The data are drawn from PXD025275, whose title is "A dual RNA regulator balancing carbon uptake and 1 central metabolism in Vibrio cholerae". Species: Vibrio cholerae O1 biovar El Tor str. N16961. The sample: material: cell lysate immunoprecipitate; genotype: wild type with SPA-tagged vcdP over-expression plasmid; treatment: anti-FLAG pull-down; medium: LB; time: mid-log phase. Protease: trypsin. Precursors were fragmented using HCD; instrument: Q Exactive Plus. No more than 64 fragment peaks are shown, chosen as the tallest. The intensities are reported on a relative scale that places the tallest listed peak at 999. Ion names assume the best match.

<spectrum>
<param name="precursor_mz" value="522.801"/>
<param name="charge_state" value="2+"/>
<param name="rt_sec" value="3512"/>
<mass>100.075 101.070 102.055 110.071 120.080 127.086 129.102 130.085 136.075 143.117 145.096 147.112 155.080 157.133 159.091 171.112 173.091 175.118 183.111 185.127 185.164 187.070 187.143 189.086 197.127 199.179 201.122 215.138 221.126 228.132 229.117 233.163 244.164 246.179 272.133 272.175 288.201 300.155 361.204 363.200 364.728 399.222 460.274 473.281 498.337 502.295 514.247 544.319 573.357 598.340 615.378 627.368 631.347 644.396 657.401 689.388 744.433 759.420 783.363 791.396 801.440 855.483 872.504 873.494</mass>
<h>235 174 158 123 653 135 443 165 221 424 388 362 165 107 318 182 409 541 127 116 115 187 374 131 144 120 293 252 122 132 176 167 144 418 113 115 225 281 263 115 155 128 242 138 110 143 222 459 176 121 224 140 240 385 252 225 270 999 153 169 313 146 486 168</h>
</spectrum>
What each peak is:
y7: 759.420
y8: 872.504
y1-18: 129.102
y2: 246.179
b2: 173.091
a2: 145.096
y6: 644.396
y1: 147.112
IDA internal: 300.155
y3: 361.204
y4: 460.274
y5: 573.357
b2-18: 155.080
y1-17: 130.085
y8-17: 855.483
y6-17: 627.368
DALV internal: 399.222
Peptide: ATIDALVDVK, 0.99
Modifications: none | Molecular formula: C46H81N11O16 | Calculated mass: 1043.5863 Da | Explained intensity: 36% | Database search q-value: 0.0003 | Protein match: Small ribosomal subunit protein uS5 (rpsE, Q9KP01) | Location: 140-149 | Protein's organism: Vibrio cholerae | Precursor neutral mass: 1043.587 Da